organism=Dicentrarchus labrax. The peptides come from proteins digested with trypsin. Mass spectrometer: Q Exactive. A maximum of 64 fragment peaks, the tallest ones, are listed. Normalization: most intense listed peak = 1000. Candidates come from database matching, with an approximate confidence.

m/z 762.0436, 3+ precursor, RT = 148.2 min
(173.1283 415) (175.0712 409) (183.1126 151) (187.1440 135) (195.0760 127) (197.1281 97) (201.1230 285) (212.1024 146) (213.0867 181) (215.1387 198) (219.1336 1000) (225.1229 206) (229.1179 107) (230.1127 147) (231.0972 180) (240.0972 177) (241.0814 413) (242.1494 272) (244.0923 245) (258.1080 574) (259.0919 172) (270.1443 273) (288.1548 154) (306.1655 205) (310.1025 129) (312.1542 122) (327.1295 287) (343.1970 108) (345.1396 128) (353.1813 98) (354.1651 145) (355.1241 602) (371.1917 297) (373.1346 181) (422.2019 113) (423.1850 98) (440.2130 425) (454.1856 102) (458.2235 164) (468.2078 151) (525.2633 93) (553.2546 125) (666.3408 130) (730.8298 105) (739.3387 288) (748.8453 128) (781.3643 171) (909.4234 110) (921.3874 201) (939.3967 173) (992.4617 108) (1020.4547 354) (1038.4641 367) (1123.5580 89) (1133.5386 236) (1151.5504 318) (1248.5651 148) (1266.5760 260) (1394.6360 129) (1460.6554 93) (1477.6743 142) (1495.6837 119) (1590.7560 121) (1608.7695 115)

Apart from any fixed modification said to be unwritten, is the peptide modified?
Modifications to report: none.

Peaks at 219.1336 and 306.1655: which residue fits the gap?
Gap of 87.0319 observed, consistent with residue mass 87.0320 for serine (S).

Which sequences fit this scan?
EENLGMHQVLDQTLQELSSL
Confidence: near certain

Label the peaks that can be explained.
219.1336  y2
306.1655  y3
259.0919  b2
373.1346  b3
939.3967  b8
1038.4641  b9
1151.5504  b10
1266.5760  b11
1394.6360  b12
1495.6837  b13
1608.7695  b14
201.1230  y2-H2O
288.1548  y3-H2O
241.0814  b2-H2O
355.1241  b3-H2O
468.2078  b4-H2O
921.3874  b8-H2O
1020.4547  b9-H2O
1133.5386  b10-H2O
1248.5651  b11-H2O
1477.6743  b13-H2O
739.3387  b13-H2O(2+)
1590.7560  b14-H2O
231.0972  a2
345.1396  a3
1123.5580  a10
175.0712  internal SS
187.1440  internal TL-CO
197.1281  internal TL-H2O
212.1024  internal QT-H2O
215.1387  internal TL
229.1179  internal LD
230.1127  internal QT
240.0972  internal QE-H2O
242.1494  internal LQ
244.0923  internal EN
258.1080  internal QE
343.1970  internal QTL
353.1813  internal LQE-H2O
371.1917  internal LQE
454.1856  internal GMHQ
458.2235  internal LDQT